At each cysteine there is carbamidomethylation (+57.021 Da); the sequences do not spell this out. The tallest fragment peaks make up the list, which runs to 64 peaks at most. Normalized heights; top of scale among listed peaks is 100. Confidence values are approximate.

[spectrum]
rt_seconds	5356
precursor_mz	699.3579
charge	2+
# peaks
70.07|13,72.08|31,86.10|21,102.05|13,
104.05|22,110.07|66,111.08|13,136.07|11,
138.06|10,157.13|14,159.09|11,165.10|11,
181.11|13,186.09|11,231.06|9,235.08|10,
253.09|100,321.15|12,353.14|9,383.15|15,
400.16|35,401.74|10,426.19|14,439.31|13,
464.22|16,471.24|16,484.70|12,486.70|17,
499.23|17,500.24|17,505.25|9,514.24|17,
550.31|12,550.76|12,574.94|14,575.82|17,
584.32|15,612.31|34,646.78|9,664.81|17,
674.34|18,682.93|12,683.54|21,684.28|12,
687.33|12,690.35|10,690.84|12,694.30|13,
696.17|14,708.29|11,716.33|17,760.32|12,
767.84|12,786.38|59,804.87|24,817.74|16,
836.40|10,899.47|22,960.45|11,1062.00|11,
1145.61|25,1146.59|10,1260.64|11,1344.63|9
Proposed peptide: HDFVIPFGFYR (99%)
Elemental formula: C70H92N16O15
Theoretical neutral mass: 1396.6928 Da
Intensity explained: 46%
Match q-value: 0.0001
Observed mass: 1396.701 Da
Residues whose order the peaks leave open: P6-R11
Ions assigned: 786.38 is y(6); 899.47 is y(7) +I; 1145.61 is y(9) +FV; 1260.64 is y(10) +D; 253.09 is b(2) +HD; 400.16 is b(3) +F; 499.23 is b(4) +V; 612.31 is b(5) +I; 235.08 is b(2)-H2O; 471.24 is a(4); 584.32 is a(5); 690.35 is precursor-H2O²⁺; 690.84 is precursor-NH3²⁺; 70.07 is Imm-P; 72.08 is Imm-V; 86.10 is Imm-L/I; 110.07 is Imm-H; 136.07 is Imm-Y; 111.08 is Imm-H M+1

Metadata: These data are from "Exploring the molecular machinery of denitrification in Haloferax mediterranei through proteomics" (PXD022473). Organism(s): Haloferax mediterranei ATCC 33500. Conditions of this sample: strain: R-4 (ATCC 33500); material: membrane fraction (detergent micelles); genotype: wild type; treatment: anaerobic with 50 mM nitrate (denitrifying); time: 6 days anaerobic incubation; medium: 20% salt water with 0.5% yeast extract; extract: Triton X-100 solubilised membrane proteins; method: reversed-phase peptide LC, positive ESI QTOF, Auto MS/MS. enzyme=trypsin. Precursor fragmentation: CID.